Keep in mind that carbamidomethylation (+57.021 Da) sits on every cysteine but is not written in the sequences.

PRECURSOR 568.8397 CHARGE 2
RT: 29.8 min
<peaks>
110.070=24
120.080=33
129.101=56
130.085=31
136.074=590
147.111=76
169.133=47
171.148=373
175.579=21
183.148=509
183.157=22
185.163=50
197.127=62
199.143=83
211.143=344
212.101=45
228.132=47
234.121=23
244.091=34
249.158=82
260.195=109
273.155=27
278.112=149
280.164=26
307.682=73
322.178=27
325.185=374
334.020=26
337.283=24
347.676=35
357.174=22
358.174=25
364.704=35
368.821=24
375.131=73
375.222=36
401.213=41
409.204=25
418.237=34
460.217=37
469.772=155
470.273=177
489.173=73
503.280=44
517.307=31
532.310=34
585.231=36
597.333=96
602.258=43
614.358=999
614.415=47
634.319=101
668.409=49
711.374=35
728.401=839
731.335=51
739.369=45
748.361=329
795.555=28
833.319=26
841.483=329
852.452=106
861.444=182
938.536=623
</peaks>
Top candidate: VVPLNPVTNR[Dimethyl]
Probability correct: 0.85
Close rivals: nothing close
Chemical formula: C51H89N15O14
Calculated mass: 1135.6713 Da
Precursor mass error: -5.7 ppm
Bond coverage: 6 of 9
Protein match: DUF4861 domain-containing protein (Fjoh_3122, A5FF84)
Residues: 125-134
Precursor neutral mass: 1135.665 Da
Residues whose order the peaks leave open: T8-R10
What each peak is:
418.237,y3
517.307,y4
614.358,y5
307.682,y5(2+)
728.401,y6
364.704,y6(2+)
841.483,y7
938.536,y8
469.772,y8(2+)
199.143,b2
401.213,y3-NH3
597.333,y5-NH3
711.374,y6-NH3
171.148,a2
169.133,int VP-CO
183.148,int PL-CO
197.127,int VP
211.143,int PL
212.101,int NP
228.132,int LN
325.185,int PLN
470.273,y8(2+) isotope

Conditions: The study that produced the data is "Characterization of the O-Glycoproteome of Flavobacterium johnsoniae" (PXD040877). The biological material was derived from Flavobacterium johnsoniae UW101. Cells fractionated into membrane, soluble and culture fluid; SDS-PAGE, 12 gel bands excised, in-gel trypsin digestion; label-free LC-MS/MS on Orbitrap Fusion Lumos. Sample details: strain: UW101; material: soluble fraction; extract: SDS-PAGE gel bands, trypsin digest. Digestion of the proteins employed trypsin. Note that the instrument was Orbitrap Fusion Lumos.